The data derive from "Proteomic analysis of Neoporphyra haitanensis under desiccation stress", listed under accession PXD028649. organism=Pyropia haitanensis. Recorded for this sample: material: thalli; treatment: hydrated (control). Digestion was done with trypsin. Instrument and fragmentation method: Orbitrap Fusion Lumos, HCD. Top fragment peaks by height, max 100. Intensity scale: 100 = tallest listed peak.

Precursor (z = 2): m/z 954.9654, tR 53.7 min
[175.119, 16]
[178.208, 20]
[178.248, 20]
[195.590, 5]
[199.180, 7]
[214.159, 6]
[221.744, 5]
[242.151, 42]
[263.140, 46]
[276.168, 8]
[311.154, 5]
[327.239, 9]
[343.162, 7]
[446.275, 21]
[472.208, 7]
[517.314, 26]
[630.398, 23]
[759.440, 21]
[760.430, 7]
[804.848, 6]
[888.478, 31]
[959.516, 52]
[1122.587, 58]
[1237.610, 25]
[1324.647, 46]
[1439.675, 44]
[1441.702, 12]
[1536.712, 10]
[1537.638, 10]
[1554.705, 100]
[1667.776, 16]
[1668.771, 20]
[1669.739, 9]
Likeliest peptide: AGIIDDSDYAEELAGLTR
Certainty: firm
Molecular formula: C81H129N21O32
Intensity explained: 75%
Observed mass: 1907.916 Da
Order not fixed by the main ion series: A1-I3, G15-L16
Ions assigned:
* 175.119 = y1
* 276.168 = y2
* 446.275 = y4
* 517.314 = y5
* 630.398 = y6
* 759.440 = y7
* 888.478 = y8
* 959.516 = y9
* 1122.587 = y10
* 1237.610 = y11
* 1324.647 = y12
* 1439.675 = y13
* 1554.705 = y14
* 1667.776 = y15
* 242.151 = b3
* 214.159 = a3
* 1668.771 = y15 13C